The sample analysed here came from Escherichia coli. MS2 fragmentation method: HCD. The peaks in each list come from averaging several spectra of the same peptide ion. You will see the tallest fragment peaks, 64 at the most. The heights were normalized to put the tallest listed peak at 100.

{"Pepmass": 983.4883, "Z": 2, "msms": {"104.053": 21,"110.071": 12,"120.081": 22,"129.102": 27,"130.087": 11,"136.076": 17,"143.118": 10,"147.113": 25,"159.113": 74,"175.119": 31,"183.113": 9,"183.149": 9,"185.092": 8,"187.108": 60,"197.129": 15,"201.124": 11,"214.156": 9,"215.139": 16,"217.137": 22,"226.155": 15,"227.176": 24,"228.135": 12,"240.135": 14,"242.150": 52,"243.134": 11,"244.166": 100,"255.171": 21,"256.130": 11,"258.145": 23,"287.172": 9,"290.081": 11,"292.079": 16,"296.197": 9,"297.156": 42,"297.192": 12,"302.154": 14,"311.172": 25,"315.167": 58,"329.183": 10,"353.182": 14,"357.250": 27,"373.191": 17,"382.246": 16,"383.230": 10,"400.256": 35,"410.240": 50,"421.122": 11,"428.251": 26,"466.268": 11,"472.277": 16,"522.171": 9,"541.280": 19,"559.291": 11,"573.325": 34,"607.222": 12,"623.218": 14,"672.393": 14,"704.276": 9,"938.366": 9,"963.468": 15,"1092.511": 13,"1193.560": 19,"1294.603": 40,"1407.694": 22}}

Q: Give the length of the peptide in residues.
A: 18 residues in total.

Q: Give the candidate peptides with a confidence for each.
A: SVAGLMITTEC(cam)MVTDLPK (99%)

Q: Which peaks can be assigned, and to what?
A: 104.053 -> Imm-M, 129.102 -> y1-H2O, 130.087 -> y1-NH3, 147.113 -> y1, 159.113 -> a2, 183.113 -> internal VT-H2O, 187.108 -> b2, 197.129 -> internal IT-H2O, 201.124 -> internal VT, 215.139 -> internal IT, 226.155 -> y2-H2O, 228.135 -> internal VAG, 240.135 -> b3-H2O, 242.150 -> internal AGL, 244.166 -> y2, 258.145 -> b3, 287.172 -> a4, 290.081 -> internal EC(cam), 292.079 -> internal C(cam)M, 297.156 -> b4-H2O, 302.154 -> internal GLM, 315.167 -> b4, 357.250 -> y3, 373.191 -> internal AGLM, 400.256 -> a5, 410.240 -> b5-H2O, 421.122 -> internal EC(cam)M, 428.251 -> b5, 472.277 -> y4, 522.171 -> internal TEC(cam)M, 541.280 -> b6-H2O, 559.291 -> b6, 573.325 -> y5, 963.468 -> y8, 1092.511 -> y9, 1193.560 -> y10, 1407.694 -> y12

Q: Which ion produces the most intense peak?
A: That's y2 at m/z 244.166, in other words the last 2 residues (PK), charge 1+.